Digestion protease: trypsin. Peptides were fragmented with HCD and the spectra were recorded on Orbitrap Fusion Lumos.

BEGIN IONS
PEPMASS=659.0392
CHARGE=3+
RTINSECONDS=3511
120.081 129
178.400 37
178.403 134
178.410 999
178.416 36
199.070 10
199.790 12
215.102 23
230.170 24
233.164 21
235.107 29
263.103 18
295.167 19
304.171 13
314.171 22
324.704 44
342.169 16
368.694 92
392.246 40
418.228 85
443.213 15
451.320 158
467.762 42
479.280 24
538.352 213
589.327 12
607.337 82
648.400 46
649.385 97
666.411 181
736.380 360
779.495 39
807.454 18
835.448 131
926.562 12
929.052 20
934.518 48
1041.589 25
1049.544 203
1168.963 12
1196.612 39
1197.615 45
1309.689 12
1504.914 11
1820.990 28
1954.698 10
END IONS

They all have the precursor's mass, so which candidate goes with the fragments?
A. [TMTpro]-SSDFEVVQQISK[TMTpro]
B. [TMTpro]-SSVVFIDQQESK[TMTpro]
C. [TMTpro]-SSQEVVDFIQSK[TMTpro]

Best fit: C
b and y ions that find a matching peak: 6 for A, 4 for B and 15 for C.

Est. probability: 99%
Matched peaks: 120.081 Imm-F, 215.102 internal-VD, 235.107 internal-DF-CO, 263.103 internal-DF, 314.171 internal-VVD, 324.704 y3-H2O 2+, 392.246 b1, 443.213 internal-EVVD, 451.320 y1, 479.280 b2, 538.352 y2, 589.327 b3-H2O, 607.337 b3, 648.400 y3-H2O, 649.385 y3-NH3, 666.411 y3, 736.380 b4, 779.495 y4, 807.454 a5, 835.448 b5, 926.562 y5, 934.518 b6, 1041.589 y6, 1049.544 b7, 1196.612 b8, 1197.615 b8 isotope, 1309.689 b9